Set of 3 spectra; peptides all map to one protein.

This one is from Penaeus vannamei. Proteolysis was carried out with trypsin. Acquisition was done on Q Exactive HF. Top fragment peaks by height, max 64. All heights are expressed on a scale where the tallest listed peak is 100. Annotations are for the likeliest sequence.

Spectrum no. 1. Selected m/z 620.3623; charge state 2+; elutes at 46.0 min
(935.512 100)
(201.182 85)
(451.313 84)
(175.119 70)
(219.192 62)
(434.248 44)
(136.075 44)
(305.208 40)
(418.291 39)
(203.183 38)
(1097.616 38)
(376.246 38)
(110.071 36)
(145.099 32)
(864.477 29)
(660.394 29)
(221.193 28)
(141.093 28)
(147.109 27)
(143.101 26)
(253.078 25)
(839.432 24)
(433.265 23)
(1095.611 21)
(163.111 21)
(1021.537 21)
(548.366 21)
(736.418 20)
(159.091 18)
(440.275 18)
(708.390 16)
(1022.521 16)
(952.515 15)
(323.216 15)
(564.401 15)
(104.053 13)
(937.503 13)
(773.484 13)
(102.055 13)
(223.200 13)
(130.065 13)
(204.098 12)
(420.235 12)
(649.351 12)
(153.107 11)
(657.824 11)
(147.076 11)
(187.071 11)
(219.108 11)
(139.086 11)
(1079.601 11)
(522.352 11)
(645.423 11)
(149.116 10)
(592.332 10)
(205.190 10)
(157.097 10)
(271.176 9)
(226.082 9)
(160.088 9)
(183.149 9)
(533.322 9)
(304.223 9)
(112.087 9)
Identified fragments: 175.119 -> y1 +R; 736.418 -> y6; 864.477 -> y7 +Q; 376.246 -> b1 +[iTRAQ8plex]-A; 708.390 -> b4 +QGF; 839.432 -> b5 +M; 952.515 -> b6 +L; 271.176 -> y2-NH3; 533.322 -> a3; 104.053 -> Imm-M; 112.087 -> Imm-R-NH3; 305.208 -> intact tag
Peptide call: [iTRAQ8plex]-AQGFMLLR [0.99]

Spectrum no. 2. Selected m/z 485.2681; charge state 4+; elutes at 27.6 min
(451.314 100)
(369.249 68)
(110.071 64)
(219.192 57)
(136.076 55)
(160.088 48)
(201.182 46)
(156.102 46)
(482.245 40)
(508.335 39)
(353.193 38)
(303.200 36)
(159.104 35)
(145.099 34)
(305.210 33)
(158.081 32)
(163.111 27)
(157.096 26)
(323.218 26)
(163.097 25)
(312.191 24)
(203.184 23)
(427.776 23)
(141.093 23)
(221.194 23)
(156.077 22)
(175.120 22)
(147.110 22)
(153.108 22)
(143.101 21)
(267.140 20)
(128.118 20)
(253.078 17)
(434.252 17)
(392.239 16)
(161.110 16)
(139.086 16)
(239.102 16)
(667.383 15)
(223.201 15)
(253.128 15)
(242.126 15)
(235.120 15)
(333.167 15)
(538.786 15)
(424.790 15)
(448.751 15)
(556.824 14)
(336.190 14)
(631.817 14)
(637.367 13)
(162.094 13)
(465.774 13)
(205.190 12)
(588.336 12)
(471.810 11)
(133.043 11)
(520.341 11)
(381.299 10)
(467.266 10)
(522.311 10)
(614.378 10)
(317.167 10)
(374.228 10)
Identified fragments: 451.314 -> y1 +K[iTRAQ8plex]; 508.335 -> y2 +G; 303.200 -> y3^2 +P; 336.190 -> b4^2; 482.245 -> b6^2 +YE; 538.786 -> b7^2 +L; 631.817 -> b9^2 +AD; 110.071 -> Imm-H; 136.076 -> Imm-Y; 305.210 -> intact tag
Peptide call: [iTRAQ8plex]-GAHTYELADAPGK[iTRAQ8plex] [0.99]

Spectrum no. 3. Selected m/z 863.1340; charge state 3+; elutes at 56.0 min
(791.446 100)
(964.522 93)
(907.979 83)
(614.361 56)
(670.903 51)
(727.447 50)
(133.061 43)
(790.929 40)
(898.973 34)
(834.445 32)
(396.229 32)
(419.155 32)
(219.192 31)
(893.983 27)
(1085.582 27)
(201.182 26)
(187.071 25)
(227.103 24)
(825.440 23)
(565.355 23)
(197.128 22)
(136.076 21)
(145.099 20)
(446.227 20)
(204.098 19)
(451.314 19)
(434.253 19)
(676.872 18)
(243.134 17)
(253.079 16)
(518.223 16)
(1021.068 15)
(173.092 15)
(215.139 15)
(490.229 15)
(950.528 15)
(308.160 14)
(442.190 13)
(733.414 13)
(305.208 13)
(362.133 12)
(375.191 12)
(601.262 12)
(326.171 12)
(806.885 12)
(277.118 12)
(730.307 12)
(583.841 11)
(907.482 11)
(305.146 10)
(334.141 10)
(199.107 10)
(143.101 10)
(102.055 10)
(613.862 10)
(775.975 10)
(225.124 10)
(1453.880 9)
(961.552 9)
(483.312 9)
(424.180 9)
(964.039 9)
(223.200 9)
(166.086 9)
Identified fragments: 133.061 -> y1 +N; 204.098 -> y2 +A; 305.146 -> y3 +T; 434.253 -> b1 +[iTRAQ8plex]-E; 583.841 -> b4^2 +WNK[iTRAQ8plex]; 676.872 -> b6^2 +GE; 733.414 -> b7^2 +L; 790.929 -> b8^2 +D; 834.445 -> b9^2 +S; 907.979 -> b10^2 +F; 964.522 -> b11^2 +L; 1021.068 -> b12^2 +I; 1085.582 -> b13^2 +E; 187.071 -> y2-NH3; 825.440 -> b9-H2O^2; 898.973 -> b10-H2O^2; 102.055 -> Imm-E
Peptide call: [iTRAQ8plex]-EWNK[iTRAQ8plex]GELDSFLIEITAN [0.99]

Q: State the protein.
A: 6-phosphogluconate dehydrogenase, decarboxylating (C7M84_002841, A0A423TPQ2).

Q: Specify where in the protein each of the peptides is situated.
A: EWNKGELDSFLIEITAN (238-254), AQGFMLLR (352-359), GAHTYELADAPGK (467-479).

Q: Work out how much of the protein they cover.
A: The peptides cover 38 of the 499 residues, i.e. 8%.